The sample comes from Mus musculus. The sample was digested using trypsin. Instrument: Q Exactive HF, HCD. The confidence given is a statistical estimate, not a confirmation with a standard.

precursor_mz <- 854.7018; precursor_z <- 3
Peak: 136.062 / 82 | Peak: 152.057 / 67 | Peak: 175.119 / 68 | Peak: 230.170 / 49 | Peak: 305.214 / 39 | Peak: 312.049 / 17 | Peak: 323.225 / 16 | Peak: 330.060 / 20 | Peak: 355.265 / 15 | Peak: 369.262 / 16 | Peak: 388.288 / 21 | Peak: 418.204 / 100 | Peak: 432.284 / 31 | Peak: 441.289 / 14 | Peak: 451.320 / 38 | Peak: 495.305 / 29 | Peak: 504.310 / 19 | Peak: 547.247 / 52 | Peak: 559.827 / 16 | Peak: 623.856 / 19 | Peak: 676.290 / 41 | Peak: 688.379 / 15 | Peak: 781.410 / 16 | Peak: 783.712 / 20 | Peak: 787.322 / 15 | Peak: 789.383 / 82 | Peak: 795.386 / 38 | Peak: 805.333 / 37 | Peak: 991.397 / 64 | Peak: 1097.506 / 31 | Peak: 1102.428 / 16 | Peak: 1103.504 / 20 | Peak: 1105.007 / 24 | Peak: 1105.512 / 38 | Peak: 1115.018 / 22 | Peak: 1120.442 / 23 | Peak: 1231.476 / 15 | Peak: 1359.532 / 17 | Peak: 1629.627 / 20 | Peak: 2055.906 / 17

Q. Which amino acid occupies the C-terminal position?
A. It is arginine (R).

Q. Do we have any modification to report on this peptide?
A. Yes, the peptide carries a TMTpro tag on the N-terminus, a TMTpro tag on K1, phosphorylation on S3 and phosphorylation on S5.

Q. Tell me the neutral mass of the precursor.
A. A neutral mass of 2561.084 Da follows from (m/z − 1.00728) × 3.

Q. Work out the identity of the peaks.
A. 418.204: y4 | 175.119: y1 | 991.397: y9 | 547.247: y5 | 676.290: y6 | 305.214: cleaved tag | 805.333: y7 | 432.284: b3-98^2 | 1120.442: y10 | 1359.532: y12-18 | 369.262: b1^2 | 1102.428: y10-18 | 787.322: y7-18 | 1231.476: y11-17

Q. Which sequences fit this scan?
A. [+304.2071]-K[+304.2071]GS[+79.9663]GS[+79.9663]EQEGEEEEGGER [very strong]

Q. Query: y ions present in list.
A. y1, y4, y5, y6, y7, y9 and y10.

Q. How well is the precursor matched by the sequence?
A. The theoretical m/z is 854.7012, which gives an error of +0.7 ppm.

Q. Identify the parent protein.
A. RNA polymerase-associated protein CTR9 homolog (Ctr9, Q62018), residues 939 to 955.

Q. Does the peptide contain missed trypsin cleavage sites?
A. 1 in total, after K1.